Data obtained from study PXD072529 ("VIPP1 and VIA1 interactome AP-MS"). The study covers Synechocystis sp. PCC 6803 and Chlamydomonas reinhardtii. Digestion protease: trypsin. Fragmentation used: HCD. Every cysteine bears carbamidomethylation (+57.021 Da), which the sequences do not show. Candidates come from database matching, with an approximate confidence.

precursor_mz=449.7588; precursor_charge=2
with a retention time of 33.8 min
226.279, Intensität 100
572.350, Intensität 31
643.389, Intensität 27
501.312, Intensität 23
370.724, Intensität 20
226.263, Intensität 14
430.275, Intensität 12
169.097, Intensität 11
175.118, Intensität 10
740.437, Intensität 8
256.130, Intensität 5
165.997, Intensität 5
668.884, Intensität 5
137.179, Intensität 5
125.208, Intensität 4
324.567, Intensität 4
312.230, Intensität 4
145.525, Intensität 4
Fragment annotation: 175.118 is y1 +R, 430.275 is y4 +AAL, 501.312 is y5 +A, 572.350 is y6 +A, 643.389 is y7 +A, 740.437 is y8 +P, 370.724 is y8^2, 256.130 is b3 +TGP, 169.097 is internal PA
Ranked matches:
1. TGPAAAAALR	almost certain, 99%
Modifications: none; Chemical formula: C38H67N13O12; Theoretical neutral mass: 897.5032 Da; Error: -0.2 ppm; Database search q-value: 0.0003; Measured neutral mass: 897.503 Da; Order not shown by the fragments: T1-G2, A7-L9